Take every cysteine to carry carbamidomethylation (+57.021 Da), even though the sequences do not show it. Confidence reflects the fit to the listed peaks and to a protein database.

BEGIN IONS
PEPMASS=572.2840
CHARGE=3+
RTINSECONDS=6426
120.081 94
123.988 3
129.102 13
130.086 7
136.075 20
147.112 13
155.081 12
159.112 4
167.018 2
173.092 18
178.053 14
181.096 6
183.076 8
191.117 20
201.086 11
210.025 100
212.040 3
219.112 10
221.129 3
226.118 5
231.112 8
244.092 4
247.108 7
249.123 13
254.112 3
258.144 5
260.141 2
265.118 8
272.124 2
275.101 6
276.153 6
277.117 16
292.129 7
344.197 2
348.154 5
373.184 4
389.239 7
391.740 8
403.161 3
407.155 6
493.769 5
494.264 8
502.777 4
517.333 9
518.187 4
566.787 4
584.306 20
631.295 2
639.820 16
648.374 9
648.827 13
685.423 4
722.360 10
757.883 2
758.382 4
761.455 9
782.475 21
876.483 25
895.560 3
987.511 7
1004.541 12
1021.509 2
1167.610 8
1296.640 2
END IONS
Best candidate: EAAFEYQDLMKLEK, 99%
Modified residues: none
Molecular formula: C77H119N17O25S
Monoisotopic mass: 1713.8284 Da
Matched intensity: 65%
Bonds covered: 12 of 13
Observed mass: 1713.830 Da
Order not fixed by the main ion series: E1-A2
Assignments:
147.112: y1
276.153: y2
389.239: y3
517.333: y4
648.374: y5
761.455: y6
876.483: y7
1004.541: y8
502.777: y8++
1167.610: y9
584.306: y9++
1296.640: y10
648.827: y10++
722.360: y11++
757.883: y12++
201.086: b2
272.124: b3
129.102: y1-H2O
130.086: y1-NH3
258.144: y2-H2O
987.511: y8-NH3
493.769: y8-H2O++
494.264: y8-NH3++
639.820: y10-H2O++
183.076: b2-H2O
254.112: b3-H2O
173.092: a2
191.117: internal AF-CO
219.112: internal AF
244.092: internal QD
249.123: internal FE-CO
260.141: internal MK
277.117: internal FE
292.129: internal YQ
348.154: internal AFE
407.155: internal YQD
120.081: Imm-F
136.075: Imm-Y

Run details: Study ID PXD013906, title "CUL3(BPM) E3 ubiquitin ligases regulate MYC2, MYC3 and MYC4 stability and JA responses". organism=Arabidopsis thaliana. Seedlings ground in liquid nitrogen, lysed in Tris/NaCl/Triton buffer; GFP-BPM6 complexes immunoprecipitated with anti-GFP µMACS microbeads (anti-HA beads as negative control), eluted in SDS buffer; LC-MS/MS on Q Exactive. The sample: material: seedlings; genotype: 35S:GFP-BPM6 overexpression; extract: co-immunoprecipitation. Digestion enzyme: trypsin. Acquired on Q Exactive.